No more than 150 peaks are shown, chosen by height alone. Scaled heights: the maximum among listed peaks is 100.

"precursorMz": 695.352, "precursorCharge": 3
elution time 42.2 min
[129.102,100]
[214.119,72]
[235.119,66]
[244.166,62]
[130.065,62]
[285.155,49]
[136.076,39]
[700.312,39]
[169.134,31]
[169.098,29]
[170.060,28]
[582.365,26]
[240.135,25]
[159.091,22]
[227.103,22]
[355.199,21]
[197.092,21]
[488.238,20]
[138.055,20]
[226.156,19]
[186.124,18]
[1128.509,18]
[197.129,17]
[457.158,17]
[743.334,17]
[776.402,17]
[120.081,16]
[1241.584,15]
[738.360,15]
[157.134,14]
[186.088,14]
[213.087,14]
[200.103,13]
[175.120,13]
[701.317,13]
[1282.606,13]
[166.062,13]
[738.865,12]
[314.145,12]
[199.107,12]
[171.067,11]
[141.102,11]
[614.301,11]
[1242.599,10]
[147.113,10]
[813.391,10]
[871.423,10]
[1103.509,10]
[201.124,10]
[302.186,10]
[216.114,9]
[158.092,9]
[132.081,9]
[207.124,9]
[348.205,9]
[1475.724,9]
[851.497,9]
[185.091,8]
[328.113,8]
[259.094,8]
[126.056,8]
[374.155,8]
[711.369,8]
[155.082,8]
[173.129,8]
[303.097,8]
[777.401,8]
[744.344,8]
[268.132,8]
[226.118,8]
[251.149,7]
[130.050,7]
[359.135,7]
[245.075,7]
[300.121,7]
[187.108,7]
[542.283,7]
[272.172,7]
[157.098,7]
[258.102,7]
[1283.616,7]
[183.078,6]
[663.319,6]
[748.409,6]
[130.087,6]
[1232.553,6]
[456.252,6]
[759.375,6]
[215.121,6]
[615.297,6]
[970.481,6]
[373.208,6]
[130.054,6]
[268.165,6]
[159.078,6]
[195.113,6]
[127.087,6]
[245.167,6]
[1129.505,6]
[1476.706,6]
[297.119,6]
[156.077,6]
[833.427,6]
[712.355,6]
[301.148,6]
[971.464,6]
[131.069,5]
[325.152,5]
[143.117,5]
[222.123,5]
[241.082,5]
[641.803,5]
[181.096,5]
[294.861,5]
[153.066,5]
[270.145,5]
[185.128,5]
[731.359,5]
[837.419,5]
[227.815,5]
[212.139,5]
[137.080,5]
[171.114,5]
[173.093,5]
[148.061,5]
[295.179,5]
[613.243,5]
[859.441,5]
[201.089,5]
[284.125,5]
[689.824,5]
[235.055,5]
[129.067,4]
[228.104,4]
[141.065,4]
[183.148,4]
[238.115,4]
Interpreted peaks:
y1 +K 147.113
y2 +P 244.166
y3 +E 373.208
y3++ 187.108
y4 +D 488.238
y6 +PD 700.312
y7 +L 813.391
y10 +SNN 1128.509
y11 +L 1241.584
y12++ +H 689.824
y13 +P 1475.724
y13++ 738.360
b2 +VN 214.119
b3 +A 285.155
y1-H2O 129.102
y1-NH3 130.087
y2-H2O 226.156
y3-H2O 355.199
b2-NH3 197.092
b3-NH3 268.132
a2 186.124
int NAQ 314.145
int PDD 328.113
int PHL 348.205
int PDDE 457.158
int PHLSNN 663.319
b2 isotope 215.121
y2 isotope 245.167
y6 isotope 701.317
y13++ isotope 738.865
y10 isotope 1129.505
Proposed peptide: VNAQPVPHLSNNLPDDEPK
ID confidence: 99%
Modifications: none
Formula: C90H142N26O31
Calculated mass: 2083.0334 Da
Intensity explained: 36%
Bonds covered: 12 of 18
Protein: Pyruvate decarboxylase (pdcA, Q4WXX9)

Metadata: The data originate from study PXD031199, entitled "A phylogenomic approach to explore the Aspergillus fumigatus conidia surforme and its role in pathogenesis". Experimental condition: material: conidial surface peptides (trypsin shaving); medium: potato dextrose agar. Protein digestion was performed with trypsin. The mass spectrometer was Q Exactive HF.